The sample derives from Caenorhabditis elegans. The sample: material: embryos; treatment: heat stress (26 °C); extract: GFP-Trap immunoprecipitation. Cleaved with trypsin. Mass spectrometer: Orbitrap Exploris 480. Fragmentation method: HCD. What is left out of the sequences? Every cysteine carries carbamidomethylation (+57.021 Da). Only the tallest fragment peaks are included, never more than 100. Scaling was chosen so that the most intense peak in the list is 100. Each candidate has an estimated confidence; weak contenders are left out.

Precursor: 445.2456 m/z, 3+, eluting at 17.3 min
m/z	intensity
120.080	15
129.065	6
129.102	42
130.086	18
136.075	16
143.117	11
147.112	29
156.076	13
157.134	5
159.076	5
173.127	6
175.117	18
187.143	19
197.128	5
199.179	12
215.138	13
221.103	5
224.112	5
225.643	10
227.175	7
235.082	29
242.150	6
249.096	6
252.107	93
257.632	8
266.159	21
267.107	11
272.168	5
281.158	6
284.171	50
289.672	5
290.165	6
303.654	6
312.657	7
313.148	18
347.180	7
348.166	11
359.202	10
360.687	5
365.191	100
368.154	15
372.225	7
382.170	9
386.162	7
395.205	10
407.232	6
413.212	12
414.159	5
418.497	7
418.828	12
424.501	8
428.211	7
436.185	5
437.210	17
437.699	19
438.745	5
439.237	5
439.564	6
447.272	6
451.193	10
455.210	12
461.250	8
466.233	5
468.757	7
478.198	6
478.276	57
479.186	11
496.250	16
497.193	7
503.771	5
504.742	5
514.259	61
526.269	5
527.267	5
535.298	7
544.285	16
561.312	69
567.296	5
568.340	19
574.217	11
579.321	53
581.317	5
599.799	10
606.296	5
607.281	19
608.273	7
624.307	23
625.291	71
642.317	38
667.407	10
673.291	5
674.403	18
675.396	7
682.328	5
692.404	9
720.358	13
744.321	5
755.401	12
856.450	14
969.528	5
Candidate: NHIITLQTEHK, 0.99
Chemical formula: C58H96N18O18
Monoisotopic mass: 1332.7150 Da
Precursor mass error: -0.0 ppm
Matched intensity: 67%
From protein: cysteine desulfurase (nfs-1, O61741)
Residues: 102-112
Species: Caenorhabditis elegans
Precursor neutral mass: 1332.715 Da
Marked peaks: 129.102 -> y1-18, 130.086 -> y1-17, 147.112 -> y1, 187.143 -> int. IT-28, 197.128 -> int. IT-18, 199.179 -> int. II-28, 215.138 -> int. IT, 224.112 -> a2, 227.175 -> int. II, 235.082 -> b2-17, 242.150 -> int. LQ, 249.096 -> int. EH-18, 252.107 -> b2, 257.632 -> y4^2, 266.159 -> y2-18, 267.107 -> int. EH, 281.158 -> b5-18^2, 284.171 -> y2, 290.165 -> b5^2, 312.657 -> y5-18^2, 313.148 -> y5-17^2, 347.180 -> b3-18, 348.166 -> b3-17, 365.191 -> b3, 368.154 -> int. TEH, 395.205 -> y3-18, 407.232 -> y10^3, 413.212 -> y3, 439.237 -> parent-18^3, 439.564 -> parent-17^3, 461.250 -> b4-17, 478.276 -> b4, 496.250 -> y4-18, 514.259 -> y4, 561.312 -> b5-18, 579.321 -> b5, 624.307 -> y5-18, 625.291 -> y5-17, 642.317 -> y5, 692.404 -> b6, 755.401 -> y6, 856.450 -> y7, 969.528 -> y8